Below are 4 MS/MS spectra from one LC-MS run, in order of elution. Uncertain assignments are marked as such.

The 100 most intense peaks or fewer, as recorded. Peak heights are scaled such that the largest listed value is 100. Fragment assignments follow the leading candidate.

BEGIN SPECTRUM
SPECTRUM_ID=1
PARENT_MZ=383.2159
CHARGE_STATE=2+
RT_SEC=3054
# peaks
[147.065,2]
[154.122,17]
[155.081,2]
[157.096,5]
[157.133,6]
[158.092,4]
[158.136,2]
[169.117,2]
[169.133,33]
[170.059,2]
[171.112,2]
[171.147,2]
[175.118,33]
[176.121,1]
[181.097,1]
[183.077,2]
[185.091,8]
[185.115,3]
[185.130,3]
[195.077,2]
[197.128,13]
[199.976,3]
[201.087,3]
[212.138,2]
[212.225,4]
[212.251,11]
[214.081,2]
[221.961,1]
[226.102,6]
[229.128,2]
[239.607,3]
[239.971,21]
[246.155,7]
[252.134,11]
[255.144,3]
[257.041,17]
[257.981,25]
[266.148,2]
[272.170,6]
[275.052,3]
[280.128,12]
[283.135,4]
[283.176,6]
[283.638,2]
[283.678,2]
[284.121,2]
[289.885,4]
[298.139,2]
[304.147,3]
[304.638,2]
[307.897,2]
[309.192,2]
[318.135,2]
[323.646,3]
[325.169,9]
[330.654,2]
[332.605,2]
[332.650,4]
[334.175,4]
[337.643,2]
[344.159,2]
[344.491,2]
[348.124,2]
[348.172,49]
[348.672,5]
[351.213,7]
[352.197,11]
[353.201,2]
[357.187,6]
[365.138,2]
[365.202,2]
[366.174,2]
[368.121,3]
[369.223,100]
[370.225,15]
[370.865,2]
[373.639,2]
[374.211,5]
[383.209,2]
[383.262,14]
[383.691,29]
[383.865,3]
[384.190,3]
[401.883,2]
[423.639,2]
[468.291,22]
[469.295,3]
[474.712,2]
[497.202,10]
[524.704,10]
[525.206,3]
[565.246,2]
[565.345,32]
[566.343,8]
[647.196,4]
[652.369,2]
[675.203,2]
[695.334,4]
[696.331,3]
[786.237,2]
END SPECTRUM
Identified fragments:
  158.09 y1-NH3
  175.12 y1
  176.12 y1 isotope
  183.08 b2-H2O
  201.09 b2
  255.14 y2-NH3
  272.17 y2
  280.13 b3-H2O
  283.18 y5^2+
  283.68 y5^2+ isotope
  298.14 b3
  351.21 y3-H2O
  352.20 y3-NH3
  353.20 y3-NH3 isotope
  369.22 y3
  370.23 y3 isotope
  374.21 precursor-H2O^2+
  468.29 y4
  469.30 y4 isotope
  565.35 y5
  566.34 y5 isotope
  652.37 y6
Proposed peptides:
#1 (+42.01)-ASPVPPR | good, 95%
PTMs: acetylation on the N-terminus | Intensity explained: 39%

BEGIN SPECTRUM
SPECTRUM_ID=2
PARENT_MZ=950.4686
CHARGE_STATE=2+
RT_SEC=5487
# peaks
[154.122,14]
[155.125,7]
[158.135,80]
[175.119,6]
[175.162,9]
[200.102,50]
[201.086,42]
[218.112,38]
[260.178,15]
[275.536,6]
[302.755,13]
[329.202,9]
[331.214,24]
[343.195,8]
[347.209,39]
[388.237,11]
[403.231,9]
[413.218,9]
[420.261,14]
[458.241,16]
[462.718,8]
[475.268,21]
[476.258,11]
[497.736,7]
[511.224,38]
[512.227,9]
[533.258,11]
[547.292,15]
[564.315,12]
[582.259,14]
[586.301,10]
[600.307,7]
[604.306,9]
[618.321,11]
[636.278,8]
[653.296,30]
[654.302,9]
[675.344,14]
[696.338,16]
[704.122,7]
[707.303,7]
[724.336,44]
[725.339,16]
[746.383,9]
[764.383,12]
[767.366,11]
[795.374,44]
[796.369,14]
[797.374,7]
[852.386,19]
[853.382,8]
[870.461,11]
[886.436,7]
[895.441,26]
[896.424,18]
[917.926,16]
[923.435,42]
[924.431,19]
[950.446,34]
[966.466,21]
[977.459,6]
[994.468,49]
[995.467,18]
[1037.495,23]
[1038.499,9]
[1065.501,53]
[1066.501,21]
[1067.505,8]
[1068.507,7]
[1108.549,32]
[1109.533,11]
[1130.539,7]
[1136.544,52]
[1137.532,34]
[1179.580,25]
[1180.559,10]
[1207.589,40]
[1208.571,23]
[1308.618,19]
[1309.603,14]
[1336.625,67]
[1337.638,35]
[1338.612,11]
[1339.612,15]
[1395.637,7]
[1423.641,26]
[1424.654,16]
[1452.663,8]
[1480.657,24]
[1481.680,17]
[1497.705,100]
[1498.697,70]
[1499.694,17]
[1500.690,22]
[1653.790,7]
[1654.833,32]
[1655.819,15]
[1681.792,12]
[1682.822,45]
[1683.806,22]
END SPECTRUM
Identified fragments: no assignments
Proposed peptides: not identified

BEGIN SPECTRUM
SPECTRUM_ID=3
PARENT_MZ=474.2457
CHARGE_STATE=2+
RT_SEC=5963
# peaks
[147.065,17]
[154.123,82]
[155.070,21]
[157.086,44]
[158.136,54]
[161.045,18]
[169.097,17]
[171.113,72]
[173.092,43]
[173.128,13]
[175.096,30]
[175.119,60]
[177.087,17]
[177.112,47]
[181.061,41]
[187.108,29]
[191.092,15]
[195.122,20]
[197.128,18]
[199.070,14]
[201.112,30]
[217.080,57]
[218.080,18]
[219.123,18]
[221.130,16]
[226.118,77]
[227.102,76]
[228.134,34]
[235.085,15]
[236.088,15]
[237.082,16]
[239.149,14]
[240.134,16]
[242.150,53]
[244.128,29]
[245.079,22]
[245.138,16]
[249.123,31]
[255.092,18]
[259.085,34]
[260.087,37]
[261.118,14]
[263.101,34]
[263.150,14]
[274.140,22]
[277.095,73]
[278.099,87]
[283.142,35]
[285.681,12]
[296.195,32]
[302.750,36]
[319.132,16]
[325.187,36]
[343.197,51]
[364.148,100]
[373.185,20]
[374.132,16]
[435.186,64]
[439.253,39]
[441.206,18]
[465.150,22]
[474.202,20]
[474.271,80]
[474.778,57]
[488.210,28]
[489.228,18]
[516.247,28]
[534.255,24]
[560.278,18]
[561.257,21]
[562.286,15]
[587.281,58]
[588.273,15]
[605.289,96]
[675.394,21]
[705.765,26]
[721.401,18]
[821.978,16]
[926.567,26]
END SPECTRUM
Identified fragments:
  171.11 b2
  226.12 y2-H2O
  227.10 y2-NH3
  242.15 b3
  244.13 y2
  325.19 b4-H2O
  343.20 b4
  364.15 int TFD
  435.19 int ATFD
  587.28 b6-H2O
  588.27 y5-NH3
  605.29 b6
Proposed peptides:
#1 VAATFDVQP | fair, 65%
#2 anything else | speculative, 35%

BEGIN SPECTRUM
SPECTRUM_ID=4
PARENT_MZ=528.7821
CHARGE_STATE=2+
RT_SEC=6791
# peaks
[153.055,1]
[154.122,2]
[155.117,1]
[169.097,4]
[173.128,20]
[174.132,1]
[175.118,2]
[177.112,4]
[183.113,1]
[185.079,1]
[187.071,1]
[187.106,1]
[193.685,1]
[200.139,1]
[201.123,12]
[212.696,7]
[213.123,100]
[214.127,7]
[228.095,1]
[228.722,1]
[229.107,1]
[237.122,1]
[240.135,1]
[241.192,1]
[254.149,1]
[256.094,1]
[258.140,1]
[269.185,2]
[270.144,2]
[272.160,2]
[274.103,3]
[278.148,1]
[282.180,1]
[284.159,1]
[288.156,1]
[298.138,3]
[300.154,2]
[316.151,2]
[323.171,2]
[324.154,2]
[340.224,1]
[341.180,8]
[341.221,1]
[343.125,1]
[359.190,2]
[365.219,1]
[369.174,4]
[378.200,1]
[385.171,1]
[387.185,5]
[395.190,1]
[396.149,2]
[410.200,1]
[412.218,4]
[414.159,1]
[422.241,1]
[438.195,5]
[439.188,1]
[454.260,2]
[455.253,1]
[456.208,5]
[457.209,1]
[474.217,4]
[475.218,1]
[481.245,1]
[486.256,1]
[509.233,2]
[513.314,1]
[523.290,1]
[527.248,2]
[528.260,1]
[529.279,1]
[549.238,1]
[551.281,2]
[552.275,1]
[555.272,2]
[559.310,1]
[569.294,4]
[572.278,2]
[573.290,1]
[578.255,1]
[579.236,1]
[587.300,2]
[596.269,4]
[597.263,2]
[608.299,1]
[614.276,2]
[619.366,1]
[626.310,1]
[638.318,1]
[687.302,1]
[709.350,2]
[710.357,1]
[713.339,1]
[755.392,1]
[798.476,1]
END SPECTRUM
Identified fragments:
  169.10 int AP
  173.13 a2
  174.13 a2 isotope
  183.11 b2-H2O
  187.07 int AD
  187.11 int VS
  201.12 b2
  213.12 y2
  214.13 y2 isotope
  254.15 b3-H2O
  256.09 int ADS-H2O
  272.16 b3
  274.10 int ADS
  284.16 y3
  298.14 int DSI-H2O
  300.15 int LAD
  316.15 int DSI
  359.19 a4
  369.17 b4-H2O
  387.19 b4
  456.21 b5-H2O
  457.21 b5-H2O isotope
  474.22 b5
  475.22 b5 isotope
  559.31 a6
  569.29 b6-H2O
  587.30 b6
  755.39 b8-H2O
Proposed peptides:
#1 SLADSIVSAPP | good, 90%
PTMs: none | Intensity explained: 65%

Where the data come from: Taxonomy: Chlamydomonas reinhardtii. Conditions of this sample: material: cells; extract: N-terminal peptides enriched by strong cation exchange; mix: wild type (light label) and metacaspase mutant (heavy label). Digestion was done with trypsin. How were the spectra acquired? On Q Exactive HF, using HCD.